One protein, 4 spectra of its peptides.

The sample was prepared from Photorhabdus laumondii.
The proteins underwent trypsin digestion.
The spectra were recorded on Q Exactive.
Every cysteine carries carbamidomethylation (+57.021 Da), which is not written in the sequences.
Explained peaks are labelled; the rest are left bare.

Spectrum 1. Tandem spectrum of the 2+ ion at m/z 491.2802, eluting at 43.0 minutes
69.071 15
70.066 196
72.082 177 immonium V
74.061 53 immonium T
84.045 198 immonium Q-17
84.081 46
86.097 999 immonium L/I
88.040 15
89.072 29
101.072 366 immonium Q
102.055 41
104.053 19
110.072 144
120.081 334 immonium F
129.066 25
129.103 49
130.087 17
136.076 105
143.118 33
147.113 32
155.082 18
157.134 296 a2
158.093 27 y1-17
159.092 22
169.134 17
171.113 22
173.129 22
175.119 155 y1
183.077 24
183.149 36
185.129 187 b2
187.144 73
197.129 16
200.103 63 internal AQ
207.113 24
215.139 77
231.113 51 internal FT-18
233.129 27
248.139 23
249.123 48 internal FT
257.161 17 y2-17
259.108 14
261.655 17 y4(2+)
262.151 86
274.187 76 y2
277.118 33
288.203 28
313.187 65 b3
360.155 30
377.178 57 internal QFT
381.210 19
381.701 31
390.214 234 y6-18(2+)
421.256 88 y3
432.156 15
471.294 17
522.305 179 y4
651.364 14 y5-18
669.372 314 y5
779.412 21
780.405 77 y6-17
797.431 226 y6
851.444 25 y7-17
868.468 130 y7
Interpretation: LAQFTFVR (prob. 99%)

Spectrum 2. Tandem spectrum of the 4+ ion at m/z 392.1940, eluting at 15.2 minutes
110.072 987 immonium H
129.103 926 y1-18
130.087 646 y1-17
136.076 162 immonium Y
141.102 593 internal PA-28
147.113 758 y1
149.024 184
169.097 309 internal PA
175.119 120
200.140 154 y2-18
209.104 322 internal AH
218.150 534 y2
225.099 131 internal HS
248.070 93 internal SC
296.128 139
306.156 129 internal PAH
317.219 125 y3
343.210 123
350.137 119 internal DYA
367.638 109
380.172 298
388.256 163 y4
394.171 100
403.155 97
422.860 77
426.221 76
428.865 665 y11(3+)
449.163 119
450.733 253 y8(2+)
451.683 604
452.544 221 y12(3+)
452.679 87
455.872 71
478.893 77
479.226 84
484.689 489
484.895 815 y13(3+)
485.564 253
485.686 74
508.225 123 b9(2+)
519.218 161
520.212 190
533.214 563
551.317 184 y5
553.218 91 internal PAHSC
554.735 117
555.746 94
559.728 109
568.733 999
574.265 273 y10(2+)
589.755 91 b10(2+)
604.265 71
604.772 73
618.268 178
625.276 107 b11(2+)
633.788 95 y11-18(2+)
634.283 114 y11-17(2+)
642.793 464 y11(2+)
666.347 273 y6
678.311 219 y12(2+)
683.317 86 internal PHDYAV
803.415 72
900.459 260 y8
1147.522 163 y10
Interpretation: LPAHSCPHDYAVAK (prob. 99%)

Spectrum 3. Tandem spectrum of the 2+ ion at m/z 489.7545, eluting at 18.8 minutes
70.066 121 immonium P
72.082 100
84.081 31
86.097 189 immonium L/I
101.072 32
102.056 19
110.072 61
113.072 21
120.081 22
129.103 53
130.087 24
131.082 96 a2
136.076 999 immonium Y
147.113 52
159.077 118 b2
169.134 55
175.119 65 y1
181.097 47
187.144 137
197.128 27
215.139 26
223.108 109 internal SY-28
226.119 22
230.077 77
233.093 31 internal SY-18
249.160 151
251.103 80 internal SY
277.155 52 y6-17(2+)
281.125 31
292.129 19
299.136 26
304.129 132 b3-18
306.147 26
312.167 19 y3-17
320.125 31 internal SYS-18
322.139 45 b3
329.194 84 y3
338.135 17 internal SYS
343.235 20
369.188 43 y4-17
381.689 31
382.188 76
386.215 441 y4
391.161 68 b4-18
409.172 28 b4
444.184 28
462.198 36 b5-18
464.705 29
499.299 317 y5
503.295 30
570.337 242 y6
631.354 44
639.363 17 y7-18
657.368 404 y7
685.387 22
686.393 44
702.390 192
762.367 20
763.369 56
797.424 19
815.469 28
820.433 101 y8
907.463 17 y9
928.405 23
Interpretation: ASYSAIGPGR (prob. 99%)

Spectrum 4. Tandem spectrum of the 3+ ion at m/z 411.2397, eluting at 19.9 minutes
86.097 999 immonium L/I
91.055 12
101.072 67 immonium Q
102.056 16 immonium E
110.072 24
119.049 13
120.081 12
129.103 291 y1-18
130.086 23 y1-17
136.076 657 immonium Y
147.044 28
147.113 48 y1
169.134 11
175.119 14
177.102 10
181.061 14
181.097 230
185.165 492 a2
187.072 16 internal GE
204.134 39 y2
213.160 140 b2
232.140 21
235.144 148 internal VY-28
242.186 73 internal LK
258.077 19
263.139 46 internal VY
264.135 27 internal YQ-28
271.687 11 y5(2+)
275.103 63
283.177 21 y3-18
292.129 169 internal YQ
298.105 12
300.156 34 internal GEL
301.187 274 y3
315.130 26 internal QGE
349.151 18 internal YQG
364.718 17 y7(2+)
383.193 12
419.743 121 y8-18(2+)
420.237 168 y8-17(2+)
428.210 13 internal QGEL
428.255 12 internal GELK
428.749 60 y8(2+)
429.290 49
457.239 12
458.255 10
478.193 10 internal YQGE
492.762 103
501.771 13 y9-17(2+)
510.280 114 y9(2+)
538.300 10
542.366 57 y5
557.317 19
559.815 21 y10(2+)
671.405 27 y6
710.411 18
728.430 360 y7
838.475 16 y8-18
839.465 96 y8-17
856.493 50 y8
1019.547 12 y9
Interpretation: IVYQGELKPGK (prob. 99%)

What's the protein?
S8 family serine peptidase (GPY51_10405, A0A6L9JS33).

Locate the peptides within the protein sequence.
LPAHSCPHDYAVAK (54-67), LAQFTFVR (230-237), ASYSAIGPGR (452-461), IVYQGELKPGK (565-575).

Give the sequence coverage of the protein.
The covered part amounts to 43 of 741 residues (6%).